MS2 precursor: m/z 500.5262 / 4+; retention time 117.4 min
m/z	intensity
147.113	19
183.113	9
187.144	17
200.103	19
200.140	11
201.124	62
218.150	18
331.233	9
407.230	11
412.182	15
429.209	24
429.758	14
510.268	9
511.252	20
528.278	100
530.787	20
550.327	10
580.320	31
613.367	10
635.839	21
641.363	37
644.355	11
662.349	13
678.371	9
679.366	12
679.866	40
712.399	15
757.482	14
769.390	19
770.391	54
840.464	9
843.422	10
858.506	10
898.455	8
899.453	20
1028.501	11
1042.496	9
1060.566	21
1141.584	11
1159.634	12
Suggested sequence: KGDQVIAQVSDERLEIAK - 0.99
PTMs: none
Formula: C85H147N25O30
Monoisotopic mass: 1998.0746 Da
Mass error: +0.6 ppm
Backbone bonds with an ion: 10 of 17
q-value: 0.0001
Protein's organism: Helicobacter pylori
Measured neutral mass: 1998.076 Da
Explained peaks:
m/z 147.11: y1+
m/z 218.15: y2+
m/z 331.23: y3+
m/z 858.51: y7+
m/z 429.76: y7++
m/z 1060.57: y9+
m/z 530.79: y9++
m/z 1159.63: y10+
m/z 580.32: y10++
m/z 644.36: y11++
m/z 679.87: y12++
m/z 429.21: b4+
m/z 528.28: b5+
m/z 641.36: b6+
m/z 712.40: b7+
m/z 840.46: b8+
m/z 1141.58: b11+
m/z 200.14: y2-H2O+
m/z 201.12: y2-NH3+
m/z 635.84: y11-NH3++
m/z 412.18: b4-NH3+
m/z 510.27: b5-H2O+
m/z 511.25: b5-NH3+
m/z 613.37: a6+
m/z 200.10: internal AQ

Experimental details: The sample: organism: Helicobacter pylori. The digestion used trypsin.